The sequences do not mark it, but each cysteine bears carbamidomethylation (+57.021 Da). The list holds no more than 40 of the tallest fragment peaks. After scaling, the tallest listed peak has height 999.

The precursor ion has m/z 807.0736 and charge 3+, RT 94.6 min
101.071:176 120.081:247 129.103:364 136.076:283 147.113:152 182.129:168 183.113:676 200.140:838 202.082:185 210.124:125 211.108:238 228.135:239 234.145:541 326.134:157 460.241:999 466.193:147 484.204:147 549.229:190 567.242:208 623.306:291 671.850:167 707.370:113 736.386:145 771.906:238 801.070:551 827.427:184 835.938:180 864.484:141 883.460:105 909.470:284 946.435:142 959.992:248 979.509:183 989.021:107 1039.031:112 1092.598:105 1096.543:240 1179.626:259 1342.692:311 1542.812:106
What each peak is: 101.07 = a1; 120.08 = Imm-F; 129.10 = y1-H2O; 136.08 = Imm-Y; 147.11 = y1; 200.14 = a2; 210.12 = b2-H2O; 211.11 = b2-NH3; 228.14 = b2; 234.15 = y2; 326.13 = b3-NH3; 460.24 = y4; 484.20 = b5-NH3; 623.31 = y5; 671.85 = y11²⁺; 736.39 = y6; 771.91 = y13²⁺; 801.07 = precursor-H2O³⁺; 827.43 = y14-NH3²⁺; 835.94 = y14²⁺; 864.48 = y7; 909.47 = y15²⁺; 946.44 = b9-H2O; 959.99 = y16²⁺; 979.51 = y8; 1039.03 = y18²⁺; 1092.60 = y9; 1096.54 = y19²⁺; 1179.63 = y10; 1342.69 = y11; 1542.81 = y13
Peptide matches: {"QVDGTTFQSIYSLDKLYPESK": 0.99}
Modified residues: none | Chemical formula: C109H167N25O37 | Calculated mass: 2418.1955 Da | Intensity explained: 82% | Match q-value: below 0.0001 | Species: Mus musculus | Residues whose order the peaks leave open: Q1-V2, G4-T5, S9-I10, P18-E19

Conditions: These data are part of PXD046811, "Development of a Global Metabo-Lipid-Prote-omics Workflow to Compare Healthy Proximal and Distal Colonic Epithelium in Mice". Sample from Mus musculus. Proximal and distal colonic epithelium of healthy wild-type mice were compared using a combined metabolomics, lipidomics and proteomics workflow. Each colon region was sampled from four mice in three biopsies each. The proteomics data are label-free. The sample: genotype: wild type; health: healthy. Digestion of the proteins employed trypsin. The measurements used Q Exactive HF-X as the mass spectrometer and HCD for fragmentation.